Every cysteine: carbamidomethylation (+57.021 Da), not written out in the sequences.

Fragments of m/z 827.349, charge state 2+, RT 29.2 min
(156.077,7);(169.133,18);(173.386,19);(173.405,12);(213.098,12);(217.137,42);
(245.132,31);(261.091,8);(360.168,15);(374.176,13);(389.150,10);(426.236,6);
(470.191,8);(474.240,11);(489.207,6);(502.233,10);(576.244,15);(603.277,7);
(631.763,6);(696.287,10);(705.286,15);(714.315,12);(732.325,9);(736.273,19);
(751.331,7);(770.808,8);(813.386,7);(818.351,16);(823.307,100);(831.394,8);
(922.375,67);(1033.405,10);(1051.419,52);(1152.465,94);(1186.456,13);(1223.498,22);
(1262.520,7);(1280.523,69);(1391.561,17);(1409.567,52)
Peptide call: LMEGATEVSCSEFGH (near certain)
Molecular formula: C68H104N18O26S2; Monoisotopic mass: 1652.6811 Da; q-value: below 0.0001; Protein match: Isocitrate dehydrogenase [NADP] (icd2, A0A0D8FUQ2); Protein positions: 378-392; Termini: one end was not made by the enzyme; Order taken from the database: none
Annotation:
m/z 156.077: y1
m/z 213.098: y2
m/z 217.137: a2
m/z 245.132: b2
m/z 261.091: internal ME
m/z 360.168: y3
m/z 374.176: b3
m/z 389.150: internal MEGA
m/z 474.240: a5
m/z 489.207: y4
m/z 502.233: b5
m/z 576.244: y5
m/z 603.277: b6
m/z 631.763: y12-H2O²⁺
m/z 696.287: y13-H2O²⁺
m/z 705.286: y13²⁺
m/z 714.315: b7-H2O
m/z 732.325: b7
m/z 736.273: y6
m/z 770.808: y14²⁺
m/z 813.386: b8-H2O
m/z 818.351: precursor-H2O²⁺
m/z 823.307: y7
m/z 831.394: b8
m/z 922.375: y8
m/z 1033.405: y9-H2O
m/z 1051.419: y9
m/z 1152.465: y10
m/z 1223.498: y11
m/z 1262.520: y12-H2O
m/z 1280.523: y12
m/z 1391.561: y13-H2O
m/z 1409.567: y13

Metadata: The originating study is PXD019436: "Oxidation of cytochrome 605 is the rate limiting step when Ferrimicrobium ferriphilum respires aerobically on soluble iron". Biological source: Ferrimicrobium acidiphilum DSM 19497. Digestion: trypsin. The fragmentation method was HCD, and the measurements were made on Orbitrap Fusion.